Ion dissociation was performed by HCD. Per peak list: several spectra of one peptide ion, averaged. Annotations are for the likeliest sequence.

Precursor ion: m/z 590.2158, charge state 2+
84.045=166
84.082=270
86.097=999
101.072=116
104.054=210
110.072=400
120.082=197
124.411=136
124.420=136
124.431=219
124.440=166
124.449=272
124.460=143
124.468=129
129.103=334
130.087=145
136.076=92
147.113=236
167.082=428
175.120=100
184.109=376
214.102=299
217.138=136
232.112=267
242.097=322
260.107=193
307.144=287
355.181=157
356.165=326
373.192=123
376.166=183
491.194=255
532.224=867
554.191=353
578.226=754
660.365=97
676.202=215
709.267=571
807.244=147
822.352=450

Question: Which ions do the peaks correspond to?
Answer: 147.113 [y(1) +K] | 307.144 [y(2) +C(+57.02)] | 676.202 [y(5) +SDS(+79.97)] | 807.244 [y(6) +M] | 260.107 [b(2) +QM] | 373.192 [b(3) +L] | 129.103 [y(1)-H2O] | 130.087 [y(1)-NH3] | 376.166 [y(3)-H3PO4] | 491.194 [y(4)-H3PO4] | 578.226 [y(5)-H3PO4] | 709.267 [y(6)-H3PO4] | 822.352 [y(7)-H3PO4] | 242.097 [b(2)-H2O] | 355.181 [b(3)-H2O] | 356.165 [b(3)-NH3] | 101.072 [a(1)] | 232.112 [a(2)] | 84.045 [imm(Q-NH3)] | 84.082 [imm(K-NH3)] | 86.097 [imm(L/I)] | 104.054 [imm(M)]

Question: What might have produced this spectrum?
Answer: QMLMSDS(+79.97)C(+57.02)K
How sure: 0.98